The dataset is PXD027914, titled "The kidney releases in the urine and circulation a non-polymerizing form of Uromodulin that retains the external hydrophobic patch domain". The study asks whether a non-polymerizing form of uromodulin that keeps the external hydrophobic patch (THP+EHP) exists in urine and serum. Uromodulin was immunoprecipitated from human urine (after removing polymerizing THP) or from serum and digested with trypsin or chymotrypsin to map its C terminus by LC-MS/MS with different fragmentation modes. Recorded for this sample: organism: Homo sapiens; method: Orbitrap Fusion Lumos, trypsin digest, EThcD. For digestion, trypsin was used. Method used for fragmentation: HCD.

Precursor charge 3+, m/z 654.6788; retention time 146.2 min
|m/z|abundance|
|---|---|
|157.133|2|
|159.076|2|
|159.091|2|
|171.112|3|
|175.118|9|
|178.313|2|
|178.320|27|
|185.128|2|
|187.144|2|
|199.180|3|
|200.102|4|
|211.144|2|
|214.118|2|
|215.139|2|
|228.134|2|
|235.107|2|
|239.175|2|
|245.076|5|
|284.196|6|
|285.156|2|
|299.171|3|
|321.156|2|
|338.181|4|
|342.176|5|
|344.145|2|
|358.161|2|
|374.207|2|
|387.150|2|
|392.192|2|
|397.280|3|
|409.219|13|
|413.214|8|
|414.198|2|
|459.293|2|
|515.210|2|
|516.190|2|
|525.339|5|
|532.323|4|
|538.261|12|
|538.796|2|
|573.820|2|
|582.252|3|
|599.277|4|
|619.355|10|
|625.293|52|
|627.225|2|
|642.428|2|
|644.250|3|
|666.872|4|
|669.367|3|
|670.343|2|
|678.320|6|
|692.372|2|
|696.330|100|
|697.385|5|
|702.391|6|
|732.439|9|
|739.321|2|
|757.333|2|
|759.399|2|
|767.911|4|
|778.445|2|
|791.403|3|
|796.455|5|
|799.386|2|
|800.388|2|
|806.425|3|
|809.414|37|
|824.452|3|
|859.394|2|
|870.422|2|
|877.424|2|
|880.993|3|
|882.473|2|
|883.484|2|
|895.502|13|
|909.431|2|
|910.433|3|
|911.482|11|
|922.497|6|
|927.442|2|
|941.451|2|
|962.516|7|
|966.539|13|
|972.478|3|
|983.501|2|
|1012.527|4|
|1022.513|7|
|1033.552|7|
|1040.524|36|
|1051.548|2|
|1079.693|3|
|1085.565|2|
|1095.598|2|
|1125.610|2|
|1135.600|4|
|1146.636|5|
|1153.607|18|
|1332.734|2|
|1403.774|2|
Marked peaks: internal-IA-CO 157.133, internal-AS 159.076, b2 171.112, y1 175.118, internal-IA 185.128, internal-AY 235.107, internal-DE 245.076, b3 284.196, internal-LQG 299.171, y2-NH3 321.156, y2 338.181, internal-VDE 344.145, internal-DEL 358.161, internal-GDVD 387.150, y3-NH3 392.192, b4 397.280, y3 409.219, internal-LQGD 414.198, b5 525.339, y4 538.261, y5 625.293, y6-H2O 678.320, y6 696.330, b7 697.385, b8-H2O 778.445, y7-H2O 791.403, b8 796.455, y7 809.414, a9 883.484, b9 911.482, y8 922.497, a10 1012.527, b10-H2O 1022.513, b10 1040.524, y9 1051.548, a11 1125.610, b11-H2O 1135.600, b11 1153.607
Sequence: LGLLQGDVDELIASEAYR
How sure: high
PTMs: none; Calculated monoisotopic mass: 1961.0106 Da; Precursor error: +2.0 ppm; Share of listed intensity explained: 63%; Backbone bonds with an ion: 15 of 17; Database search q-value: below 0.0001; Measured neutral mass: 1961.015 Da; Order taken from the database: L1-G2, G6-D7